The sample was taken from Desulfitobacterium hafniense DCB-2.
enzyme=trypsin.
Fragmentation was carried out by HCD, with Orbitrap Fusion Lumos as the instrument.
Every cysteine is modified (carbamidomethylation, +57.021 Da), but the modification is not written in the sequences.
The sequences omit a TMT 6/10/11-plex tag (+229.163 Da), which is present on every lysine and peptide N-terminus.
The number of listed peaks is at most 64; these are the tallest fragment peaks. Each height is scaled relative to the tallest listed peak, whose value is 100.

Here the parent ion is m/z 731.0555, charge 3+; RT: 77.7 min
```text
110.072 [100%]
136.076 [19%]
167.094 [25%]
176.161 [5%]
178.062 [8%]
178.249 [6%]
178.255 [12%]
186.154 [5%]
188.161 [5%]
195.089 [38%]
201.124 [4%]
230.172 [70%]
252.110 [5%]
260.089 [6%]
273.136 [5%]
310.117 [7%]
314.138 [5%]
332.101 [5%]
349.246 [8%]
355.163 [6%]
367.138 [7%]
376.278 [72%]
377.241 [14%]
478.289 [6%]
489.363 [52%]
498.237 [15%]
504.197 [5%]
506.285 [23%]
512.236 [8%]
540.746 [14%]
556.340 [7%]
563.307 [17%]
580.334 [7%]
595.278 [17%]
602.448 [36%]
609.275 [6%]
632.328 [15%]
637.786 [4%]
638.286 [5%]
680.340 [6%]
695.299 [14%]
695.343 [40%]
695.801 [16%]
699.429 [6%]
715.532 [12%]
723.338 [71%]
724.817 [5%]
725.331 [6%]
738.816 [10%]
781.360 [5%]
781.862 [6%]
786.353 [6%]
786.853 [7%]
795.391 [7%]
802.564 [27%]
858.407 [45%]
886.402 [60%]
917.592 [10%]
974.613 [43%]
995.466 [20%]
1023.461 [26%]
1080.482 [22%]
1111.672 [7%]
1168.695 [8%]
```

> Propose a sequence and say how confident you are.
FEGCYHGHGDSLLIK
Certainty: 99%

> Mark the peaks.
immonium H at 110.07, immonium Y at 136.08, internal HG-CO at 167.09, internal HG at 195.09, internal SL at 201.12, whole tag at 230.17, internal GHG at 252.11, internal GDS at 260.09, internal HGD at 310.12, a1 at 349.25, internal GHGD at 367.14, y1 at 376.28, b1 at 377.24, a2 at 478.29, y2 at 489.36, b2 at 506.29, b6²⁺ at 512.24, b7²⁺ at 540.75, y8²⁺ at 556.34, b3 at 563.31, y3 at 602.45, b8²⁺ at 609.28, b9²⁺ at 637.79, b9²⁺ M+1 at 638.29, b10²⁺ at 695.30, a4 at 695.34, b10²⁺ M+1 at 695.80, y4 at 715.53, b4 at 723.34, b11²⁺ at 738.82, b12-H2O²⁺ at 786.35, b12-H2O²⁺ M+1 at 786.85, y5 at 802.56, a5 at 858.41, b5 at 886.40, y6 at 917.59, y7 at 974.61, a6 at 995.47, b6 at 1023.46, b7 at 1080.48, y8 at 1111.67, y9 at 1168.70

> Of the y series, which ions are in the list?
y1, y2, y3, y4, y5, y6, y7, y8 and y9.

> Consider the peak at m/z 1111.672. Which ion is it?
m/z 1111.672 = y8; the last 8 residues (HGDSLLIK), charge 1+.

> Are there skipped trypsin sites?
No missed sites.

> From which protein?
Glutamate-1-semialdehyde 2,1-aminomutase (hemL, B8G2L6), residues 142 to 156.